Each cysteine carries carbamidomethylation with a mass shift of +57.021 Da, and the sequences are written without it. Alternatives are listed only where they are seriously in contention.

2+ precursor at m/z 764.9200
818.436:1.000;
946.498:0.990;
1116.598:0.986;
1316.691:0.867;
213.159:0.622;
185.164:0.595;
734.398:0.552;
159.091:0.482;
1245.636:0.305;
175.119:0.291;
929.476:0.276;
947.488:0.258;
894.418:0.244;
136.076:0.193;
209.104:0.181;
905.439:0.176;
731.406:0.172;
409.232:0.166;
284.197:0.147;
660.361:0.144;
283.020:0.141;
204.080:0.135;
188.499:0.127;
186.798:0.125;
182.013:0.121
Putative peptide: VIAEGIQSAAETALR
Confidence in the match: 99%
Modified residues: none; Share of listed intensity explained: 69%; Taxon: Trichoplusia ni
Peak assignments:
818.436  y8
946.498  y9
1116.598  y11
1316.691  y13
213.159  b2
185.164  a2
1245.636  y12
175.119  y1
929.476  y9-17
731.406  y7
284.197  b3
660.361  y6

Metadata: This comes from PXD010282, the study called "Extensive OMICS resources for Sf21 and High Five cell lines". Organisms in this study: Spodoptera frugiperda and Trichoplusia ni. Peptides were produced with trypsin as the protease. Where isotope peaks gave a fragment's charge, it was converted to its singly charged m/z.